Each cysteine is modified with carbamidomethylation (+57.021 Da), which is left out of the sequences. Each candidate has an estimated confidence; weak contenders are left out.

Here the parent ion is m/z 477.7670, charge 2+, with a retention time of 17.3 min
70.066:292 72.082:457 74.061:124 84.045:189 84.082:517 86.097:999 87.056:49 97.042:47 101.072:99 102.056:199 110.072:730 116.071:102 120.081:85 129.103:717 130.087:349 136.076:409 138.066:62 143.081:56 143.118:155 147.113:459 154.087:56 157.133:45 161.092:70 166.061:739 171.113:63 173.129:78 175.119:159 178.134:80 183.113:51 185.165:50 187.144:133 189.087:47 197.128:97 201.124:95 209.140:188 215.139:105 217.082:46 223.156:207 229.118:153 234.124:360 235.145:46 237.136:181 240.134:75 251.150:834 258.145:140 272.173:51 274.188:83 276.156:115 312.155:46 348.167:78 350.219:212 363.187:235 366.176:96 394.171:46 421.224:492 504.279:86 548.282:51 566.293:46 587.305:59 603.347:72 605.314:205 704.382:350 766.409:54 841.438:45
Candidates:
1. IHVELSEK (0.99)
Mods: none
Molecular formula: C42H71N11O14
Mass error: +1.3 ppm
Share of listed intensity explained: 68%
Bonds covered: 7 of 7
Protein: Early endosome antigen 1 (EEA1, Q15075)
Location: 363-370
Protein's organism: Homo sapiens
Order not fixed by the main ion series: none
Annotation:
86.097 → imm L/I
251.150 → b2
110.072 → imm H
129.103 → y1-H2O
84.082 → imm K-NH3
421.224 → y7²⁺
147.113 → y1
72.082 → imm V
704.382 → y6
130.087 → y1-NH3
363.187 → y3
350.219 → b3
223.156 → a2
605.314 → y5
102.056 → imm E
84.045 → imm E-H2O
209.140 → internal HV-CO
237.136 → internal HV
229.118 → internal VE
258.145 → y2-H2O
276.156 → y2
366.176 → internal HVE
201.124 → internal LS
173.129 → internal LS-CO
348.167 → internal HVE-H2O
240.134 → b4²⁺
587.305 → y5-H2O
183.113 → internal LS-H2O
189.087 → internal SE-CO
217.082 → internal SE
841.438 → y7

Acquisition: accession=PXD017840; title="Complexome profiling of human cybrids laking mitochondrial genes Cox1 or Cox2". The biological material was derived from Homo sapiens. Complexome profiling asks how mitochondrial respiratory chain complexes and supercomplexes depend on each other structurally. The sample: run type: fraction series; strain: 143B osteosarcoma-derived cybrid; genotype: lacking mitochondrial MT-CO2 (Cox2); extract: blue-native gel slice, in-gel tryptic digest; fraction: 36. Digestion of the proteins employed trypsin. Instrument: Q Exactive; fragmentation: HCD.